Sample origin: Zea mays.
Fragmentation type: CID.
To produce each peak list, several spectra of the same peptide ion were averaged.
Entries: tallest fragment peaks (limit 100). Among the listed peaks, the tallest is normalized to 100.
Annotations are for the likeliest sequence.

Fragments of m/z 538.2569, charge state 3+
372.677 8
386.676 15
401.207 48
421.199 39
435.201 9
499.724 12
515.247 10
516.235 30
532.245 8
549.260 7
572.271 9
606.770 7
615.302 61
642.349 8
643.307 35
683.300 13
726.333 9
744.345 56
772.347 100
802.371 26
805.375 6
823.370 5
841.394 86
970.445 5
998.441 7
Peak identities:
* 372.677 = y6^2
* 386.676 = b7^2
* 401.207 = y3
* 421.199 = y7^2
* 435.201 = b8^2
* 499.724 = b9^2
* 515.247 = b4
* 516.235 = y4
* 532.245 = p-H2O^3
* 549.260 = b10^2
* 572.271 = b5
* 606.770 = b11^2
* 615.302 = y5
* 643.307 = b6
* 726.333 = y6-H2O
* 744.345 = y6
* 772.347 = b7
* 823.370 = y7-H2O
* 841.394 = y7
* 970.445 = y8
* 998.441 = b9
Potential peptides:
1. RKDDGAEPEVDPER - very strong, 99%
Backbone bonds with an ion: 8 of 13